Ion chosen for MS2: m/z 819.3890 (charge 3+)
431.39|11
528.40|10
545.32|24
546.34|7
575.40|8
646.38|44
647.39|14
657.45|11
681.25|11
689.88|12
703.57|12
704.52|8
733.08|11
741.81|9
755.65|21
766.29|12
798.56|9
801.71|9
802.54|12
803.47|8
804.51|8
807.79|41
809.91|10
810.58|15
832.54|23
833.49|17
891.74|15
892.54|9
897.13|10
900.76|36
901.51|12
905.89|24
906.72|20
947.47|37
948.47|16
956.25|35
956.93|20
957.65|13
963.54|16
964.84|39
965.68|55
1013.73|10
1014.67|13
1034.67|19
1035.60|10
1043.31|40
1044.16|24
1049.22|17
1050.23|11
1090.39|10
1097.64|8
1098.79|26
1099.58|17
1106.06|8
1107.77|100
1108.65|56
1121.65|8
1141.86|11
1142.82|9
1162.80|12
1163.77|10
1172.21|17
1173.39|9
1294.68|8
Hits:
#1 IEEGVEGLVHVSEMDWTNANAR (prob. 99%)
PTMs: none; Elemental formula: C104H162N30O37S; Calculated monoisotopic mass: 2455.1438 Da; Precursor mass error: +0.6 ppm; Share of listed intensity explained: 50%
Labelled peaks: 431.39 (y4), 545.32 (y5), 646.38 (y6), 832.54 (y7), 947.47 (y8), 1294.68 (y11), 766.29 (y13^2), 900.76 (y16^2), 964.84 (y17^2), 1014.67 (y18^2), 1043.31 (y19^2), 1107.77 (y20^2), 1172.21 (y21^2), 528.40 (b5), 657.45 (b6), 755.65 (b14^2), 905.89 (b16^2), 1013.73 (b18^2), 1049.22 (b19^2), 1106.06 (b20^2), 1141.86 (b21^2), 897.13 (b16-H2O^2), 956.25 (b17^2 or y17-H2O^2), 546.34 (y5+i), 647.39 (y6+i), 948.47 (y8+i)

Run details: The study's record names Bathymodiolus thermophilus and Bathymodiolus azoricus. For digestion, trypsin was used. MS2 resolution: low (0.5 m/z tolerance).